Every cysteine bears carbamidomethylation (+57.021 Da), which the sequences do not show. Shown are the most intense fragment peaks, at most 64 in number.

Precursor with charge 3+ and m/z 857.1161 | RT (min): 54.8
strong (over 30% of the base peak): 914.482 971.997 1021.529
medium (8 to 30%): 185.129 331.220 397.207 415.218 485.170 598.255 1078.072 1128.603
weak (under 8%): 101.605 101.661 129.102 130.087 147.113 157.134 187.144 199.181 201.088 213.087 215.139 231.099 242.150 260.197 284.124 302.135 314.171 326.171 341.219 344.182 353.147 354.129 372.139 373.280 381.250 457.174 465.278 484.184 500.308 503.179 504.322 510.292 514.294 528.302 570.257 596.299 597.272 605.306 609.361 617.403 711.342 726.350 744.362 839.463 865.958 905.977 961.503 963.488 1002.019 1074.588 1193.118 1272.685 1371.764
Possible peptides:
1) LAETLVDPSTGEIIAESGQVIDRR (confidence 90%)
Calculated mass: 2568.3395 Da; Error: -5.1 ppm; Matched intensity: 69%; Cleavages seen: 8 of 23; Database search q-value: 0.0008; Protein match: DNA-directed RNA polymerase subunit beta (rpoB, A0ABT6T956); Residues: 289-312; Precursor neutral mass: 2568.326 Da
Peak assignments: a2 (157.134), b2 (185.129), TL-CO internal (187.144), AE internal (201.088), DP internal (213.087), TL internal (215.139), ET internal (231.099), AET-H2O internal (284.124), AET internal (302.135), b3 (314.171), ETL-H2O internal (326.171), y2 (331.220), QVI internal (341.219), ETL internal (344.182), b4-H2O (397.207), b4 (415.218), a5 (500.308), b5-H2O (510.292), b5 (528.302), b6-H2O (609.361), y16^2 (865.958), y17^2 (914.482), y18-NH3^2 (963.488), y18^2 (971.997), y19^2 (1021.529), y20^2 (1078.072), y21^2 (1128.603), y22^2 (1193.118)

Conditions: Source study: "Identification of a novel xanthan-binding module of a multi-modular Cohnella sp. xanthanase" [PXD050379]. Biological source: Cohnella sp. Conditions of this sample: strain: 56 VKM B-36720; genome: JAZDQE000000000; material: culture supernatant (secretome); extract: in-gel tryptic digest. enzyme=trypsin. Precursors were fragmented using HCD; instrument: Q Exactive HF.